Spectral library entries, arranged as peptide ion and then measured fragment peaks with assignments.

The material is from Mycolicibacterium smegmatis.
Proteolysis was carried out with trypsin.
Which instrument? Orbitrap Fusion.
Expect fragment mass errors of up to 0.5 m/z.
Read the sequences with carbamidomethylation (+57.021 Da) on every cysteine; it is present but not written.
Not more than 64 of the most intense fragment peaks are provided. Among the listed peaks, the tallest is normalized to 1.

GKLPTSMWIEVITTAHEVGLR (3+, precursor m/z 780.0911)
129.16  0.92;
136.09  0.26;
143.15  0.28;
157.10  0.21 <y1-H2O>;
159.06  0.40 <immonium W>;
169.10  0.23 <b2-NH3>;
171.10  0.22;
173.10  0.19 <y3²⁺>;
175.09  0.31 <y1>;
183.15  0.50;
185.13  0.19;
186.15  0.84 <b2>;
187.13  0.52;
197.16  0.24;
199.15  0.27;
202.16  0.17;
227.22  0.20;
230.12  0.30;
235.16  0.23;
244.08  1.00;
245.11  0.17;
281.23  0.57 <b3-H2O>;
286.18  0.45;
299.23  0.54 <b3>;
329.13  0.40;
333.96  0.26;
342.16  0.23;
359.22  0.69;
366.17  0.20;
417.30  0.19;
426.27  0.27 <y4-H2O>;
442.14  0.19;
444.34  0.38 <y4>;
473.16  0.19;
497.21  0.27 <b5>;
529.27  0.32;
540.32  0.26;
557.32  0.26;
573.42  0.23 <y5>;
582.15  0.17;
603.29  0.23;
610.27  0.25;
653.78  0.19;
660.21  0.17;
710.35  0.31 <y6>;
716.41  0.19;
747.41  0.30;
759.51  0.19;
845.46  0.18;
862.38  0.73;
863.40  0.18;
975.48  0.95;
976.54  0.28;
983.60  0.67 <y9>;
984.51  0.38 <y9 isotope>;
1020.56  0.23 <y18²⁺>;
1088.54  0.31;
1096.59  0.52 <y10>;
1097.57  0.25 <y10 isotope>;
1195.76  0.23 <y11>;
1203.62  0.19;
1260.63  0.34;
1324.72  0.30 <y12>;
1331.75  0.28
Confidence: 99%

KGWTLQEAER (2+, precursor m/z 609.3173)
129.15  0.62;
130.08  0.15;
147.05  0.18;
157.14  0.14 <y1-H2O>;
159.12  0.30 <immonium W>;
168.06  0.08;
169.14  0.08;
173.21  0.58;
174.14  0.16;
175.14  0.58 <y1>;
185.16  0.15;
186.07  0.16 <b2>;
201.15  0.19;
202.16  0.09;
214.13  0.09;
221.14  0.15;
225.02  0.16;
227.10  0.10;
242.12  0.09;
244.03  0.09;
253.15  0.09;
278.19  0.11;
286.23  0.16 <y2-H2O>;
288.51  0.12;
303.35  0.12;
312.15  0.10;
324.12  0.11;
344.22  0.15 <a3>;
372.30  0.17 <b3>;
375.22  0.25 <y3>;
420.15  0.18;
434.22  0.13;
455.20  0.10;
473.31  0.12 <b4>;
491.32  0.20;
503.42  0.08;
504.33  0.12 <y4>;
505.31  0.33;
508.94  0.15;
576.35  0.63;
577.21  0.13;
600.58  0.26 <precursor-H2O²⁺>;
604.34  0.21;
614.33  0.13 <y5-H2O>;
631.36  0.12;
632.42  0.36 <y5>;
647.41  0.68;
648.36  0.18;
733.41  0.11;
744.52  0.15;
745.44  0.40 <y6>;
760.46  0.25;
815.59  0.16;
846.52  0.67 <y7>;
847.42  0.16 <y7 isotope>;
868.33  0.10;
902.55  0.12;
1016.61  0.17;
1017.57  0.18;
1032.60  0.27 <y8>;
1033.57  0.12 <y8 isotope>;
1066.50  0.12;
1089.61  1.00 <y9>;
1090.67  0.39 <y9 isotope>
Confidence: 99%